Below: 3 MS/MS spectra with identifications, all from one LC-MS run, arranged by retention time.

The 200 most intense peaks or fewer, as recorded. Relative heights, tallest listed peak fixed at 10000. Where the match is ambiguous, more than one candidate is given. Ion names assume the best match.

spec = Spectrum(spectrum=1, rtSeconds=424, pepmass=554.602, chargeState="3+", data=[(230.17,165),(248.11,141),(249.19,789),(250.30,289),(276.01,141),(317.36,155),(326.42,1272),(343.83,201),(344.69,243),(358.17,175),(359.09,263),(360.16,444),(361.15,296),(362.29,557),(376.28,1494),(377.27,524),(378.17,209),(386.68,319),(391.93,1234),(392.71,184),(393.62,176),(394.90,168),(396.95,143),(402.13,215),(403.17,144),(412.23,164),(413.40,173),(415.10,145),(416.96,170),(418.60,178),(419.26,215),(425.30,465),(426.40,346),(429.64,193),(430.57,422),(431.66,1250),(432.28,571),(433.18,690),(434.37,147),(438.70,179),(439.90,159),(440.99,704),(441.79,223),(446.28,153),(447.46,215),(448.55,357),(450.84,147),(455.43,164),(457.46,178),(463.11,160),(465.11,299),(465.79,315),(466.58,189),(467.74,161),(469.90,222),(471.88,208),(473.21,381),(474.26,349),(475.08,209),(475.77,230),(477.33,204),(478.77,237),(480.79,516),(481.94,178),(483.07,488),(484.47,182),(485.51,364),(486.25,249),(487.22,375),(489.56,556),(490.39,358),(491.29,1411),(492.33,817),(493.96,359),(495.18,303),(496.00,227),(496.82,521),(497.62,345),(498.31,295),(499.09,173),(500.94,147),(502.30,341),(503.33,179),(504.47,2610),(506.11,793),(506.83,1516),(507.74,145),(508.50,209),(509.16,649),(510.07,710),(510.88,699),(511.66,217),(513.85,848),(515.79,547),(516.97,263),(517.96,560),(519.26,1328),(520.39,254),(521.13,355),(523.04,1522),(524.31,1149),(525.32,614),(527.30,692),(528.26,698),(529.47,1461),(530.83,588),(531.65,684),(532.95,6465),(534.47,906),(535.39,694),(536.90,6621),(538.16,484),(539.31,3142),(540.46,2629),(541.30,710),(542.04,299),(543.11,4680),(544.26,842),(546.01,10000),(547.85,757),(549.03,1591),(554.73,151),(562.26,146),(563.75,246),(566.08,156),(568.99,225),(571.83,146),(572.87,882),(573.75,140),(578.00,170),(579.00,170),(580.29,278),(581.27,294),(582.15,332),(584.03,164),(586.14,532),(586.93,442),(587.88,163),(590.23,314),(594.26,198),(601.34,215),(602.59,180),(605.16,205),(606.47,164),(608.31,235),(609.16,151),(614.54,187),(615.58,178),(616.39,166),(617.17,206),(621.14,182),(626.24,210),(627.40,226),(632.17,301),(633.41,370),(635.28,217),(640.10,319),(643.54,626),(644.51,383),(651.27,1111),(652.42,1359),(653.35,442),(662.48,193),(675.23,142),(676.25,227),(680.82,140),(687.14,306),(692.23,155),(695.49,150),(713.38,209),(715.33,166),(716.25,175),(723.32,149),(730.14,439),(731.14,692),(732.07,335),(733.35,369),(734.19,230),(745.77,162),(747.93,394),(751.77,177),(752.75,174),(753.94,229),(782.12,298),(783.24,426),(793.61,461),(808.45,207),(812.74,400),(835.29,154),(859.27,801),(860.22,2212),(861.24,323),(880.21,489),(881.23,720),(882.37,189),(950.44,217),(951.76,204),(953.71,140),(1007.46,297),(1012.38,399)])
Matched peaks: y1 376.28, y2 491.29, y3(2+) 326.42, b6-H2O(2+) 431.66, y4(2+) 391.93, y3 651.27, y1+i 377.27, b5 733.35, b5+i 734.19
Proposed peptide: (tmt)-SEDATFMC(cam)DK(tmt)
Est. probability: 0.95
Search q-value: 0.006
Organism: Mus musculus
Order not fixed by the main ion series: S1-T5

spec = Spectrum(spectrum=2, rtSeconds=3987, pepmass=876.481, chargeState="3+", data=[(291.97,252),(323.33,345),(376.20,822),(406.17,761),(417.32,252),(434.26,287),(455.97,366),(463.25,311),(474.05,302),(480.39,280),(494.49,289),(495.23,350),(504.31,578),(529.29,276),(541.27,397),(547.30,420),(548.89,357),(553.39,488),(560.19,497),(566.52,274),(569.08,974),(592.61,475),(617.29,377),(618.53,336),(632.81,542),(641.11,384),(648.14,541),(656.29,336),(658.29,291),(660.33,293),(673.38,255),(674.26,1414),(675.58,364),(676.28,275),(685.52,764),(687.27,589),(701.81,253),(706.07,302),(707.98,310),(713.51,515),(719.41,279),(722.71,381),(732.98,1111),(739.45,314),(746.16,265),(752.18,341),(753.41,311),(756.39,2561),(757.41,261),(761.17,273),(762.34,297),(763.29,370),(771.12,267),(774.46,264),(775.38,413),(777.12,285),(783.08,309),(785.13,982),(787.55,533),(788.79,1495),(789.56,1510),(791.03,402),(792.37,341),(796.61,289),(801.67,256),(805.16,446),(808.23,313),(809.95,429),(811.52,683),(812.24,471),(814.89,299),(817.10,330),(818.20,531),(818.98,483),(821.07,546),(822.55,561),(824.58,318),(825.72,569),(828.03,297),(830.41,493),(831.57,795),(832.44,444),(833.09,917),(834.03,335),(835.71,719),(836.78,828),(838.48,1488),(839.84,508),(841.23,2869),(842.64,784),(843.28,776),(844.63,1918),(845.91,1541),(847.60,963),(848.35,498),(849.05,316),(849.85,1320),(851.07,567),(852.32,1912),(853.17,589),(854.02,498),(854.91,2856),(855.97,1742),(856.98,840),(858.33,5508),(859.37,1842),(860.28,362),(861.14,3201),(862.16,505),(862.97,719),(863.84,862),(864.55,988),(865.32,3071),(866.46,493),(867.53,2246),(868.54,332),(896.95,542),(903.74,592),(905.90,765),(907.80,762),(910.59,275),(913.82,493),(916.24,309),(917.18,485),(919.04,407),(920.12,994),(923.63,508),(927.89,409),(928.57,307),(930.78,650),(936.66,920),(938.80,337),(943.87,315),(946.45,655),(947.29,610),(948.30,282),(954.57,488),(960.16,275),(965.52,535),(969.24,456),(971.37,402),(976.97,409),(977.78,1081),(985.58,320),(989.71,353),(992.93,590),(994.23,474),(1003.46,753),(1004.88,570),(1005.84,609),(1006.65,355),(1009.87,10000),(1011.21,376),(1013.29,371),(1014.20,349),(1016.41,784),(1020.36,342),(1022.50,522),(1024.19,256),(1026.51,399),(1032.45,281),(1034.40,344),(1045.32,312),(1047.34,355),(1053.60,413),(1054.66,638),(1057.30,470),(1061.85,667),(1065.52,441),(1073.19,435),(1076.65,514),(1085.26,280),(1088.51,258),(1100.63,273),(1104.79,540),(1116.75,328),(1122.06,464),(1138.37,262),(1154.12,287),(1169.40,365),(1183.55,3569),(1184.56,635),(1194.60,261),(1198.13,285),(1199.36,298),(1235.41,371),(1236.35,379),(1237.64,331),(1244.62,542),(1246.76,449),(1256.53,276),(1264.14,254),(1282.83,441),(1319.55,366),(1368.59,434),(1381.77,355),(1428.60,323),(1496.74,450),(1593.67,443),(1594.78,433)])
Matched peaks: b11 1183.55, b15(2+) or y6-H2O 841.23, b6 756.39, y4 674.26, b18(2+) 977.78, y16(2+) 936.66, y1 376.20, y7 946.45, b11+i 1184.56, y2 504.31, y3 617.29, b6+i 757.41
Proposed peptide: (tmt)-VDGALAPGEGSVVNWSGQGLQK(tmt)
Est. probability: 0.90
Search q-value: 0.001
Organism: Mus musculus
Order not fixed by the main ion series: V1-A6, P7-S11, V12-W15, S16-Q18

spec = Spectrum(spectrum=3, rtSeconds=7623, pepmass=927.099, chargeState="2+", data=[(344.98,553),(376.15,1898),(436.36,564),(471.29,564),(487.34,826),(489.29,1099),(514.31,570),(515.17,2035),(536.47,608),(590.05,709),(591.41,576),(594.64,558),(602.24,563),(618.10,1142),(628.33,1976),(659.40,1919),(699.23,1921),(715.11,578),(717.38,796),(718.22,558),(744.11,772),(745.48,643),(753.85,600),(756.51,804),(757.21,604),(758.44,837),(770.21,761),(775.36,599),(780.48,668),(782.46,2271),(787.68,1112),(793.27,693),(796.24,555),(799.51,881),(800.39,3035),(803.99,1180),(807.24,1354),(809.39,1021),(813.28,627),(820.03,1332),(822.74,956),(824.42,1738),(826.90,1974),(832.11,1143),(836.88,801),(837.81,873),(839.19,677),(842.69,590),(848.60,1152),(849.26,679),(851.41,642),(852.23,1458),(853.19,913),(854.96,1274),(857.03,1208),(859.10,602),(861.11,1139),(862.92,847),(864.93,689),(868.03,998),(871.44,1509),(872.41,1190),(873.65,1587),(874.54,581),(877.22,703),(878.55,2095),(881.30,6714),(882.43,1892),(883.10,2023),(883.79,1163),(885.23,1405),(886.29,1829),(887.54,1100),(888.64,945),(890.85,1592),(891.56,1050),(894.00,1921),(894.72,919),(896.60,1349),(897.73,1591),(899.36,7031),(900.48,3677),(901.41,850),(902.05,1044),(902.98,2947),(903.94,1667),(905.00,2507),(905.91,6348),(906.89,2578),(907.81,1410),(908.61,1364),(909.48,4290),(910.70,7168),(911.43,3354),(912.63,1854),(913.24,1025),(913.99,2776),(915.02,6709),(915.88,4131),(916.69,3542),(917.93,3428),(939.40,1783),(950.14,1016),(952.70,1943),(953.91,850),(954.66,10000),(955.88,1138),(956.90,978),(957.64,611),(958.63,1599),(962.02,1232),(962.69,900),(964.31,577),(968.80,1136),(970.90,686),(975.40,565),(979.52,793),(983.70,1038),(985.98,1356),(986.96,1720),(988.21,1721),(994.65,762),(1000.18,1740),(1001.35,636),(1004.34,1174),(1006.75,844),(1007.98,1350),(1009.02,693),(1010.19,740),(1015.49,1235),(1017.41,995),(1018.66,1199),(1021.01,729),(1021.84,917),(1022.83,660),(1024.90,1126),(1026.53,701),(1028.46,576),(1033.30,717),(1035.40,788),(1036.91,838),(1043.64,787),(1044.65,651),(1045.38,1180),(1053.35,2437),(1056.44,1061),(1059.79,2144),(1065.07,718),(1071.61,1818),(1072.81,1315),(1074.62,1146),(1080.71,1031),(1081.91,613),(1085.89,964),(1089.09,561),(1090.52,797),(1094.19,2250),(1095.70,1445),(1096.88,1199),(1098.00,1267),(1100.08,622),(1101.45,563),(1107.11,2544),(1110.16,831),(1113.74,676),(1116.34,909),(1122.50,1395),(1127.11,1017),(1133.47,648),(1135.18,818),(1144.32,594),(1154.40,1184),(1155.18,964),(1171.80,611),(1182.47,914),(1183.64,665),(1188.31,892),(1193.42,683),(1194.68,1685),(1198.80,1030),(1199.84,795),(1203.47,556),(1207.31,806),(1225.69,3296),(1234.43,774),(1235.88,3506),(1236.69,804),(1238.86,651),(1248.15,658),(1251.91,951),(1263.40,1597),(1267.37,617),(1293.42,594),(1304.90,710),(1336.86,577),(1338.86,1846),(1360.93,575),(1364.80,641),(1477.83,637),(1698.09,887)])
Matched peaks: y7 954.66, b7 899.36, b7-H2O 881.30, b7+i 900.48, y10 1225.69, b6 800.39, b6-H2O 782.46, b3 515.17, b4 628.33, b5 699.23, y4 659.40, y1 376.15, b7-H2O+i 882.43, y11 1338.86, b10 1194.68, b9 1095.70, b9+i 1096.88, y2 489.29, y5 758.44, a3 487.34, b12 1364.80, b13 1477.83, y2-H2O 471.29, y3 602.24, b1 344.98
Proposed peptide: (tmt)-DGLLATVPVVGILK(tmt)
Est. probability: 0.99
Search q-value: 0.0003
Organism: Mus musculus
Order not fixed by the main ion series: G2-L3, P8-V9

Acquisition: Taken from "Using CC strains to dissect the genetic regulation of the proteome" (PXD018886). Sample from Mus musculus. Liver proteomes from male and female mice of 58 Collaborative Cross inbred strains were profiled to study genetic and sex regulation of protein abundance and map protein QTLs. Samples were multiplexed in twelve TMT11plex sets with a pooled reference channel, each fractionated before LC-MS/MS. Liver lysed in urea/EPPS, reduced, alkylated, Lys-C/trypsin digested, TMT11plex labelled with pooled reference channel, basic pH reversed-phase fractionation (12 of 24 fractions), nanoLC on Accucore C18, Orbitrap Fusion Lumos SPS-MS3. Sample details: material: liver; strain: Collaborative Cross inbred strains (mixed); mixed: 10 Collaborative Cross mice of both sexes plus pooled reference channel. The peptides result from digestion with trypsin. Mass spectrometer Orbitrap Fusion Lumos, fragmentation CID. Low-resolution MS/MS; allow 0.5 m/z on fragment masses.